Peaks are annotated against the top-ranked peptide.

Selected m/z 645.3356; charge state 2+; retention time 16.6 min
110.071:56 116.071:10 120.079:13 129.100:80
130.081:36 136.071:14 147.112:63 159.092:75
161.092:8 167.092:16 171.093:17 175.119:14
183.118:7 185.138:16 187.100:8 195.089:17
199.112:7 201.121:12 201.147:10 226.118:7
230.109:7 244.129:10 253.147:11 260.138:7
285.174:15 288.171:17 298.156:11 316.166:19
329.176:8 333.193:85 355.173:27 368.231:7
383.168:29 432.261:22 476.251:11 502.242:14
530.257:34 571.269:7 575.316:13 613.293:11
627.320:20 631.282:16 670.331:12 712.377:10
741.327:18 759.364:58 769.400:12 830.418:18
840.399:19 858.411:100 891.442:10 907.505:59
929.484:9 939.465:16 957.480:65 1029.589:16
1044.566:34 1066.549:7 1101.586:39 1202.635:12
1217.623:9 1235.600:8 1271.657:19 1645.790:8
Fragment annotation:
Imm-H: 110.07
Imm-F: 120.08
y_1: 147.11
Imm-W: 159.09
a_2: 161.09
internal GH-CO: 167.09
internal GH: 195.09
y_2-NH3: 316.17
y_2: 333.19
a_4: 355.17
b_4: 383.17
y_3: 432.26
internal FTQV: 476.25
b_6: 631.28
b_7-H2O: 741.33
a_8: 830.42
b_8-H2O: 840.40
b_8: 858.41
y_7: 907.51
a_9: 929.48
b_9-H2O: 939.47
b_9: 957.48
y_8: 1044.57
y_9: 1101.59
y_10: 1202.64
Top candidate: STGHFTQVVWK (0.99)
Modifications: none
Formula: C60H88N16O16
Share of listed intensity explained: 59%
Cleavages seen: 8 of 10
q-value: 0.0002

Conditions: Enzyme: trypsin.